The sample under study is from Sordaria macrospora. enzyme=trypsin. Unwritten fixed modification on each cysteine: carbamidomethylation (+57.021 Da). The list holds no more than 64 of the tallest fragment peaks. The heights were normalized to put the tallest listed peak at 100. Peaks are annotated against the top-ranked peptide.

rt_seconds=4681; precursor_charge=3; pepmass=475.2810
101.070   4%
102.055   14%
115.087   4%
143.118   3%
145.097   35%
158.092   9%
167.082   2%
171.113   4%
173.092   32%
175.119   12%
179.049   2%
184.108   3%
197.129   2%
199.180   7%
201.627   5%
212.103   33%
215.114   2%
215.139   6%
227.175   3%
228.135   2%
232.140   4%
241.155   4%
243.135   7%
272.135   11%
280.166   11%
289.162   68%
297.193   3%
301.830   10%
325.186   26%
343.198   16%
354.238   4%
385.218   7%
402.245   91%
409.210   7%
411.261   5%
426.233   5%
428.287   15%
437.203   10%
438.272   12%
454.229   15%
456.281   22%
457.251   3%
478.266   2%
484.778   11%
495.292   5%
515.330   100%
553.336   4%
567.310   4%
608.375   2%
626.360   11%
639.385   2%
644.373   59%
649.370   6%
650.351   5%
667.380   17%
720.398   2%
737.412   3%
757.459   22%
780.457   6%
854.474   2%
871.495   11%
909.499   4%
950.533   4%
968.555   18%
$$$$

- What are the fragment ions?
  y5 515.33; y4 402.25; y3 289.16; y6 644.37; a2 145.10; internal PN 212.10; b2 173.09; b4-H2O 325.19; b5 456.28; y7 757.46; y9 968.56; b7 667.38; b4 343.20; a5 428.29; internal PNLE 454.23; Imm-E 102.06; b5-H2O 438.27; y1 175.12; y6-H2O 626.36; y9²⁺ 484.78; y8 871.50; y3-NH3 272.14; y1-NH3 158.09; internal LE 243.14; y4-NH3 385.22; internal II-CO 199.18; b7-H2O 649.37; internal LE-CO 215.14; b8 780.46; b7-NH3 650.35; y4²⁺ 201.63; y9-H2O 950.53; internal PNLEI 567.31; b6 553.34; b9 909.50; internal LG 171.11; y2 232.14; internal LG-CO 143.12; internal II 227.18; internal PN-CO 184.11; y2-NH3 215.11; a7 639.39; internal NL 228.14; y8-NH3 854.47

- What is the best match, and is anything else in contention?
  TALGLPNLEIIGGR - 0.99

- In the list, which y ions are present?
  y1, y2, y3, y4, y5, y6, y7, y8 and y9.

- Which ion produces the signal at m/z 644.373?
  That peak, m/z 644.373, is y6: the last 6 residues (EIIGGR), charge 1+.